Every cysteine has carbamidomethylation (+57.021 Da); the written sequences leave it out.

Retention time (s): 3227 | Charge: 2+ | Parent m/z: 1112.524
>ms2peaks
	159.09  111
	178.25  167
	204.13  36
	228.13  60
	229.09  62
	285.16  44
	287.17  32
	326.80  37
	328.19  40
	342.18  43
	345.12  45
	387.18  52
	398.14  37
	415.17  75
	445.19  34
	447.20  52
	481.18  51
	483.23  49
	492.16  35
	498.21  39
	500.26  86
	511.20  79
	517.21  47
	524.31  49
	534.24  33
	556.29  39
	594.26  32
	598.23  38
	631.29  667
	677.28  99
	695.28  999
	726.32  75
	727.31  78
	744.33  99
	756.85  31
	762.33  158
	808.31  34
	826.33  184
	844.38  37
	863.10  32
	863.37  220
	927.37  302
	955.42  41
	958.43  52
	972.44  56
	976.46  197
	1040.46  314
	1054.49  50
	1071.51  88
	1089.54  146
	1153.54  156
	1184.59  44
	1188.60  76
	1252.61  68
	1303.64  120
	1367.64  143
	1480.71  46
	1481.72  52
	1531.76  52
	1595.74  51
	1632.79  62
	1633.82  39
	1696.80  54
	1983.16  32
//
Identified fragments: 159.09 (immonium W), 204.13 (y2), 228.13 (b2), 229.09 (internal NGG), 285.16 (b3), 287.17 (y3-CH4SO), 328.19 (internal IDV), 342.18 (b4), 345.12 (internal PSC), 415.17 (internal NGGW), 445.19 (internal TDID), 447.20 (y4-CH4SO), 492.16 (internal PSCM(+15.99)), 511.20 (y4), 534.24 (y5-CH4SO), 598.23 (y5), 631.29 (y6-CH4SO), 677.28 (y6-H2O), 695.28 (y6), 726.32 (b7-H2O), 727.31 (b7-NH3), 744.33 (b7), 762.33 (y7-CH4SO), 808.31 (y7-H2O), 826.33 (y7), 863.37 (y8-CH4SO), 927.37 (y8), 955.42 (b9-NH3), 972.44 (b9), 976.46 (y9-CH4SO), 1040.46 (y9), 1054.49 (b10-NH3), 1071.51 (b10), 1089.54 (y10-CH4SO), 1153.54 (y10), 1184.59 (b11), 1188.60 (y11-CH4SO), 1252.61 (y11), 1303.64 (y12-CH4SO), 1367.64 (y12), 1480.71 (y13), 1481.72 (y13 isotope), 1531.76 (y14-CH4SO), 1595.74 (y14), 1632.79 (y15-CH4SO), 1696.80 (y15)
Peptide call: INGGWTDIDVIITMPSCM(+15.99)GK (high, 99%)
Calculated monoisotopic mass: 2223.0374 Da | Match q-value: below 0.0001 | Protein match: Large ribosomal subunit protein uL1 (rplA, A0A0H5B650) | Organism: Prevotella intermedia | Measured neutral mass: 2223.033 Da

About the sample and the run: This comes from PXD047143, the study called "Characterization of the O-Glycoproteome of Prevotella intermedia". The biological material was derived from Prevotella intermedia ATCC 25611 = DSM 20706. Conditions of this sample: strain: ATCC 25611. Digestion enzyme: trypsin. Data acquired on Orbitrap Fusion Lumos.